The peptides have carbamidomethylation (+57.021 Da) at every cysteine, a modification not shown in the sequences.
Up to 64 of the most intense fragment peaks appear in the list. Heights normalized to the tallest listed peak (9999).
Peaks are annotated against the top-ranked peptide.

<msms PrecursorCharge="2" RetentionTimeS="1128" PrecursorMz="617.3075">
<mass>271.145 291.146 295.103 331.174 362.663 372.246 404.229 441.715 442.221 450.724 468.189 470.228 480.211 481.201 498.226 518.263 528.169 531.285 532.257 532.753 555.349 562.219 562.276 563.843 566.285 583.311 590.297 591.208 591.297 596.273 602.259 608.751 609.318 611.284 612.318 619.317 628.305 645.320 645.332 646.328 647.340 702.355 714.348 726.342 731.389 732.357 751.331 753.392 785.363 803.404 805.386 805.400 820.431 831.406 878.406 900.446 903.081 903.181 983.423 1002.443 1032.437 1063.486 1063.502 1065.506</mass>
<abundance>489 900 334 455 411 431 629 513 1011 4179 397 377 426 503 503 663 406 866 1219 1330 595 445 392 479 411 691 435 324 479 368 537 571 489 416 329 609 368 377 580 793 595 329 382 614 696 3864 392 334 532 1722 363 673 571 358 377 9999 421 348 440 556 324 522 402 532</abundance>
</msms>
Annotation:
m/z 531.285: y4
m/z 645.332: y5
m/z 732.357: y6
m/z 803.404: y7
m/z 900.446: y8
m/z 450.724: y8++
m/z 1063.502: y9
m/z 532.257: y9++
m/z 831.406: b8
m/z 628.305: y5-NH3
m/z 714.348: y6-H2O
m/z 441.715: y8-H2O++
m/z 442.221: y8-NH3++
m/z 498.226: int PASNQ
Proposed sequence: GIYPASNQLDR
Posterior probability: 0.99
Modified residues: none | Formula: C53H84N16O18 | Theoretical neutral mass: 1232.6149 Da | Mass error: -11.7 ppm | Share of listed intensity explained: 51% | Order taken from the database: G1-I2, L9-R11

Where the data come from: Conditions of this sample: organism: Macaca fascicularis; material: sperm. The peptides result from digestion with trypsin. What were the spectra measured on? timsTOF Pro.